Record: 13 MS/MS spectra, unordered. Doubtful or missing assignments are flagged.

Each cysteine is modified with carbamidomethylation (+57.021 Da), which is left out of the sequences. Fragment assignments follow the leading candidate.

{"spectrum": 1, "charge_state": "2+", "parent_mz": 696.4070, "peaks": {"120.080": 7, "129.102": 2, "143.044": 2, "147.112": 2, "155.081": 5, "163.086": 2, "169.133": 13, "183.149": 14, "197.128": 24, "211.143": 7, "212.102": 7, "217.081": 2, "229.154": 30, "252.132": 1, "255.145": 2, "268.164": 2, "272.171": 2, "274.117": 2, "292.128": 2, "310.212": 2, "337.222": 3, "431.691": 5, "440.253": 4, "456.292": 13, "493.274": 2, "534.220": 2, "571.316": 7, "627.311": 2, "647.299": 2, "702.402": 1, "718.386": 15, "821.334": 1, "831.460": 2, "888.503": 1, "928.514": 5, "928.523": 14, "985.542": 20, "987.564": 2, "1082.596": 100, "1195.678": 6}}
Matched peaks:
y2 +PR	272.171
y4 +AL	456.292
y5 +D	571.316
y6 +F	718.386
y8 +PL	928.523
y9 +G	985.542
y9++	493.274
y10 +P	1082.596
y11 +L	1195.678
b2 +VP	197.128
b3 +L	310.212
y2-NH3	255.145
a2	169.133
int. PG	155.081
int. PL-CO	183.149
int. PL	211.143
int. PGP	252.132
int. LPG	268.164
int. PGPLFD	627.311
immonium F	120.080
Candidate peptides:
  VPLPGPLFDALPR | 99%
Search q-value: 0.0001
Protein match: Inositol polyphosphate-4-phosphatase type I A (INPP4A, Q96PE3)
Residues: 772-784
Order not fixed by the main ion series: V1-P2, P6-L7, A10-L11, P12-R13

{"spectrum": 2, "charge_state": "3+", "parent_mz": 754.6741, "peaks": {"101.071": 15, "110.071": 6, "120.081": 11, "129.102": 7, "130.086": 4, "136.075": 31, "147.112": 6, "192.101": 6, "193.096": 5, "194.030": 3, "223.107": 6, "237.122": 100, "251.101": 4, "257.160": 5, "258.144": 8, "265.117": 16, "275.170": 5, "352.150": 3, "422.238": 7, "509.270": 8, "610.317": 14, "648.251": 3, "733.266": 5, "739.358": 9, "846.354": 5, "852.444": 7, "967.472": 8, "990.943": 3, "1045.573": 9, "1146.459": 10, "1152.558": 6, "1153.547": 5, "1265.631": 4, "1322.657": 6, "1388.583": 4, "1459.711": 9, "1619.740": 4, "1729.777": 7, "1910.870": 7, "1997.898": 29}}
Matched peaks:
y1 +K	147.112
y2 +Q	275.170
y3 +F	422.238
y4 +S	509.270
y5 +T	610.317
y6 +E	739.358
y7 +L	852.444
y8 +D	967.472
y10 +GQ	1152.558
y11 +L	1265.631
y12 +G	1322.657
y13 +H	1459.711
y14 +C	1619.740
y16 +YQ	1910.870
y17 +S	1997.898
b2 +TY	265.117
b3 +S	352.150
y1-H2O	129.102
y1-NH3	130.086
y2-H2O	257.160
y2-NH3	258.144
y15-H2O	1729.777
y17-NH3++	990.943
a2	237.122
int. YS-CO	223.107
int. YS	251.101
immonium Q	101.071
immonium H	110.071
immonium F	120.081
immonium Y	136.075
Candidate peptides:
  TYSYQCHGLGQDLETSFQK | 99%
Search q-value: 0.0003
Protein match: Protein SLFN14 (SLFN14, P0C7P3)
Residues: 68-86
Order not fixed by the main ion series: T1-Y2, Y4-Q5, G10-Q11

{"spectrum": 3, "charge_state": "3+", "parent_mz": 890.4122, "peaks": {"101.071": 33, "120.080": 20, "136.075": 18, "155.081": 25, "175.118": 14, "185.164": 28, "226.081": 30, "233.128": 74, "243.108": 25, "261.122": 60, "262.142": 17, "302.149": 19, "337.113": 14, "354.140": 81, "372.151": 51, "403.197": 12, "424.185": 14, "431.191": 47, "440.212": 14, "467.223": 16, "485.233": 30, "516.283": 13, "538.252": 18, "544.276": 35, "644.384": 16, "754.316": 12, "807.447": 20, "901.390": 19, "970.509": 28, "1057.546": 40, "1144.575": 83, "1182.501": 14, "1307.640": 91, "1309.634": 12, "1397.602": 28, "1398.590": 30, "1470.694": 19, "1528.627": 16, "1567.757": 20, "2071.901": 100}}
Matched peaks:
y2 +DK	262.142
y4 +FE	538.252
y6 +TD	754.316
y7 +F	901.390
y10 +SGH	1182.501
y13 +GSA	1397.602
y14 +M	1528.627
y19	2071.901
b3 +ENQ	372.151
b4 +L	485.233
b2-H2O	226.081
b3-H2O	354.140
b4-H2O	467.223
b14-NH3	1470.694
int. PGF	302.149
int. PGFE	431.191
int. PGFEL	544.276
immonium Q	101.071
immonium F	120.080
Candidate peptides:
  ENQLLPGFELMGSASGHFTDFEDK | 90%
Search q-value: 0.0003
Protein match: Alpha-L-iduronidase (IDUA, P35475)
Residues: 123-146
Order not fixed by the main ion series: E1-Q3, P6-L10, G12-A14, S15-H17, T19-D20, F21-E22, D23-K24

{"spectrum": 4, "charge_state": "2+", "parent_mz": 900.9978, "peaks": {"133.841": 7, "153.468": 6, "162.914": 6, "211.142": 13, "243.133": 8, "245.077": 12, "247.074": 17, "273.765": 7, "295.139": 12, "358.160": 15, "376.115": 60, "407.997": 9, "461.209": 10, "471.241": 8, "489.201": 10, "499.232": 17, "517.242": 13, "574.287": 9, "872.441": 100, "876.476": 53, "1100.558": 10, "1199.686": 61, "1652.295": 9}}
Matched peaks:
y7	876.476
y10 +PLI	1199.686
b2 +MD	247.074
b3 +E	376.115
b4 +L	489.201
int. LP	211.142
int. EL	243.133
int. DE	245.077
int. DEL	358.160
int. DELL	471.241
Candidate peptides:
  MDELLPLIPVLEQYK | 90%
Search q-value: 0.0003
Protein match: Noelin-3 (OLFM3, Q96PB7)
Residues: 150-164
Order not fixed by the main ion series: M1-D2, P6-I8, P9-K15

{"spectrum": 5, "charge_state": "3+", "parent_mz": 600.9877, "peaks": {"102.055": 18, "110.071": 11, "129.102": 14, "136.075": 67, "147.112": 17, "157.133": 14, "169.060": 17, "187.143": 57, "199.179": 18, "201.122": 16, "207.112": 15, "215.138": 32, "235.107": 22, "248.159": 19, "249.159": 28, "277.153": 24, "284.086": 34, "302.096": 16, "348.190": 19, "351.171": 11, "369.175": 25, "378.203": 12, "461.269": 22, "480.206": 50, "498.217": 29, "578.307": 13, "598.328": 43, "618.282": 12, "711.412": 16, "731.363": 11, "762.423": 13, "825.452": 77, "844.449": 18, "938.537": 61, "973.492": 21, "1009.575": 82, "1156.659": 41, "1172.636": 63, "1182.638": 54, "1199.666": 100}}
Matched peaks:
y1 +K	147.112
y2 +T	248.159
y4 +NV	461.269
y5 +H	598.328
y6 +L	711.412
y7 +N	825.452
y8 +I	938.537
y9 +A	1009.575
y10 +Y	1172.636
b3 +EGD	302.096
y1-H2O	129.102
y10-NH3++	578.307
b2-H2O	169.060
b3-H2O	284.086
b5-H2O	498.217
a1	102.055
int. LT-CO	187.143
int. VT	201.122
int. YA-CO	207.112
int. LT	215.138
int. YA	235.107
int. LY-CO	249.159
int. LY	277.153
int. LYA	348.190
int. TLY	378.203
immonium H	110.071
immonium Y	136.075
Candidate peptides:
  EGDLTLYAINLHNVTK | 99%
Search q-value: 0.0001
Protein match: Heparanase (HPSE, Q9Y251)
Residues: 447-462
Order not fixed by the main ion series: E1-D3, L4-L6, N13-V14

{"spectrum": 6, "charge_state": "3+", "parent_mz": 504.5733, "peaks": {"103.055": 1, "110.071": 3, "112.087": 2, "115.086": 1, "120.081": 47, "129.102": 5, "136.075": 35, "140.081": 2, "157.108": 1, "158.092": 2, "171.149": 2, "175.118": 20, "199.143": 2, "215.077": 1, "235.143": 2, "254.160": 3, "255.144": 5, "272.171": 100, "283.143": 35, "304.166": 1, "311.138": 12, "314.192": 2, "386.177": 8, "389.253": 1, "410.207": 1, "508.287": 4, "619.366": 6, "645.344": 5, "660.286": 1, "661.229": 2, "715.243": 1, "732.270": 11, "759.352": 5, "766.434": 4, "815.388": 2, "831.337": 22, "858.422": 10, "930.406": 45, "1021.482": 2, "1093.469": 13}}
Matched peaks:
y1 +R	175.118
y2 +P	272.171
b2 +FY	311.138
b3 +V	410.207
y1-H2O	157.108
y1-NH3	158.092
y2-H2O	254.160
y2-NH3	255.144
b11-H2O++	660.286
a2	283.143
int. VV-CO	171.149
int. VV	199.143
int. DNR	386.177
immonium R-NH3	112.087
immonium F	120.081
immonium Y	136.075
Candidate peptides:
  FYVVACDNRDPR | 90%
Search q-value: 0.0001
Protein match: Eosinophil cationic protein (RNASE3, P12724)
Residues: 133-144
Order not fixed by the main ion series: F1-Y2, V4-D10

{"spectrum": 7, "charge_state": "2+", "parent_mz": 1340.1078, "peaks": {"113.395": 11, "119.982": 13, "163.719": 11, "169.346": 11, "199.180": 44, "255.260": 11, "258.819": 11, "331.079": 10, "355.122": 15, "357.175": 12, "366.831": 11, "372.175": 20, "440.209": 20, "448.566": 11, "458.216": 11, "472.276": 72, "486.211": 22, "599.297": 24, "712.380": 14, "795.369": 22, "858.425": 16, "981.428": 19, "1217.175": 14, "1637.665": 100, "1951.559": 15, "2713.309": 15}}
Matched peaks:
y4	472.276
y6 +YC	795.369
y8 +GE	981.428
y14	1637.665
b5	599.297
b6 +I	712.380
a2	199.180
int. ENI	357.175
int. IEE	372.175
Candidate peptides:
  IIEENITSAAPSNDQDGEYCPEVK | 90%
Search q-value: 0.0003
Protein match: SRSF protein kinase 2 (SRPK2, P78362)
Residues: 301-324
Order not fixed by the main ion series: I1-N5, T7-A10, P11-D16, G17-E18, Y19-C20, P21-K24

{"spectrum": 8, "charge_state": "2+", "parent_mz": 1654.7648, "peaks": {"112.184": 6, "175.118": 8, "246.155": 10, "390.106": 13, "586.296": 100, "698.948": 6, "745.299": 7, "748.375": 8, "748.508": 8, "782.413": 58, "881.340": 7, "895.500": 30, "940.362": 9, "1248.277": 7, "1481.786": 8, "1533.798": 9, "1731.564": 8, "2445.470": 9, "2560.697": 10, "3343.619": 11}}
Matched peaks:
y1 +R	175.118
y2 +A	246.155
y5 +PNE	586.296
y7 +PV	782.413
y8 +L	895.500
b3 +CDN	390.106
Candidate peptides:
  CDNLGQWTAPAPVCQALQCQDLPVPNEAR | 60%

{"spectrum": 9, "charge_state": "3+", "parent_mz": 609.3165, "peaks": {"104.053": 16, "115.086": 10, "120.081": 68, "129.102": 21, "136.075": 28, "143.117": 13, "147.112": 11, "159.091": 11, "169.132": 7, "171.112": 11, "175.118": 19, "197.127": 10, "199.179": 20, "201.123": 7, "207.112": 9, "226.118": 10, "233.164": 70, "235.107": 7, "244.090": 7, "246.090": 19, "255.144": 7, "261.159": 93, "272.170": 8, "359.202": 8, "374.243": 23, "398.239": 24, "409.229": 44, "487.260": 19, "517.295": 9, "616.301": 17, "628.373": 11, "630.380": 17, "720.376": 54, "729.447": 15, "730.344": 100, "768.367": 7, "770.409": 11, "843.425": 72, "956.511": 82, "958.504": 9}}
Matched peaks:
y1 +R	175.118
y3 +PH	409.229
y6 +PVD	720.376
b7	768.367
immonium W	159.091
Candidate peptides:
  GPVWQEAPQLPVDPHR | 90%
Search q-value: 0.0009
Protein match: ATP-dependent RNA helicase DHX30 (DHX30, Q7L2E3)
Residues: 425-440
Order not fixed by the main ion series: G1-A7, P8-L10, P11-D13, P14-H15

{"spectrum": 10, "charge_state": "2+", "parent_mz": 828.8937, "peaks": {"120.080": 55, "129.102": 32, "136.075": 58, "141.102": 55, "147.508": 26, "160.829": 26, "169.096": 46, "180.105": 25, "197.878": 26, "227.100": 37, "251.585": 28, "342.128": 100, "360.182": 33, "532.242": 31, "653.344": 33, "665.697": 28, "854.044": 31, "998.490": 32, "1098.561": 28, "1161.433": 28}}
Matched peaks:
y5	653.344
y8 +DMV	998.490
b2 +AP	169.096
y1-H2O	129.102
a2	141.102
int. PED	342.128
immonium F	120.080
immonium Y	136.075
Candidate peptides:
  APEDFVDMVETYLK | 60%

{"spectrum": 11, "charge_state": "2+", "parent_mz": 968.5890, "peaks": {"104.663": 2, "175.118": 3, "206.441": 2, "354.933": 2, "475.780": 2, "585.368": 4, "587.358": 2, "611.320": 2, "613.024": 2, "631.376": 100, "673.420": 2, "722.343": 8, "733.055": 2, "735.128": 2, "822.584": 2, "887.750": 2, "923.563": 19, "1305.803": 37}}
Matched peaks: -
Candidate peptides: unknown

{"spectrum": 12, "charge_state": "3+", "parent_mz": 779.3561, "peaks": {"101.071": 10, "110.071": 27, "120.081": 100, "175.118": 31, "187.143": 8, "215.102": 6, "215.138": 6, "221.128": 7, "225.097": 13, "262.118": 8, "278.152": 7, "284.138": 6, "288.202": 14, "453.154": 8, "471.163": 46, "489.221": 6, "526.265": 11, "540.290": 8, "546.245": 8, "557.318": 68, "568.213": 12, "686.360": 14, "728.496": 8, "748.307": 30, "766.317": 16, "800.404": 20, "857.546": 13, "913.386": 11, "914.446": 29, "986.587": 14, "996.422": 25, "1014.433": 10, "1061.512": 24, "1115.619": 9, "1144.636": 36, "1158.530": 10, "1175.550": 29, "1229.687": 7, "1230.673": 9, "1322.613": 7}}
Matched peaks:
y1 +R	175.118
y4 +PWV	557.318
y5 +E	686.360
y6 +N	800.404
y7 +N	914.446
y8 +F	1061.512
y9 +N	1175.550
y10 +F	1322.613
b2 +HS	225.097
b4 +MD	471.163
b5 +P	568.213
b7 +PT	766.317
b8 +F	913.386
b9 +T	1014.433
y4-NH3	540.290
y9-NH3	1158.530
b4-H2O	453.154
b7-H2O	748.307
b9-H2O	996.422
int. FN	262.118
int. PW	284.138
immonium H	110.071
immonium F	120.081
Candidate peptides:
  HSMDPPTFTFNFNNEPWVR | 99%
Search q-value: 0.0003
Protein match: DNA dC->dU-editing enzyme APOBEC-3G (APOBEC3G, Q9HC16)
Residues: 195-213
Order not fixed by the main ion series: H1-S2, M3-D4, P6-T7, P16-V18

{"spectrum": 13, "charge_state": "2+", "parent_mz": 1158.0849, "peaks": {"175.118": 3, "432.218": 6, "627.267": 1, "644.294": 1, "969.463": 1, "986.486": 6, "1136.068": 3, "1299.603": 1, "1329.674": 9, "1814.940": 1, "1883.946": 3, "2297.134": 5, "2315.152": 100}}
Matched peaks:
y1 +R	175.118
y3 +QE	432.218
y5 +PD	644.294
y8 +QLT	986.486
y11 +PTD	1299.603
y15	1814.940
b12	1329.674
b17	1883.946
y5-NH3	627.267
y8-NH3	969.463
prec	2315.152
Candidate peptides:
  AVSNEIVRFPTDQLTPDQER | 90%
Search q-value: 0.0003
Protein match: Myeloperoxidase (MPO, P05164)
Residues: 229-248
Order not fixed by the main ion series: A1-E5, I6-F9, P10-D12, Q13-T15, P16-D17, Q18-E19

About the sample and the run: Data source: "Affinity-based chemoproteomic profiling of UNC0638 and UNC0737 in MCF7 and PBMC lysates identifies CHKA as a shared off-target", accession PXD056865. Sample organism: Homo sapiens. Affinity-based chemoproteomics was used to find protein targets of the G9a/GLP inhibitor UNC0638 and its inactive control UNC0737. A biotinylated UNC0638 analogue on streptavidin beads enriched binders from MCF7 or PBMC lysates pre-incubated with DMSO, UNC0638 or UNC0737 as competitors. Digestion protease: trypsin. Spectra were acquired on Q Exactive. Multiply charged fragments may be listed at their singly charged m/z, since the data were charge-deconvoluted.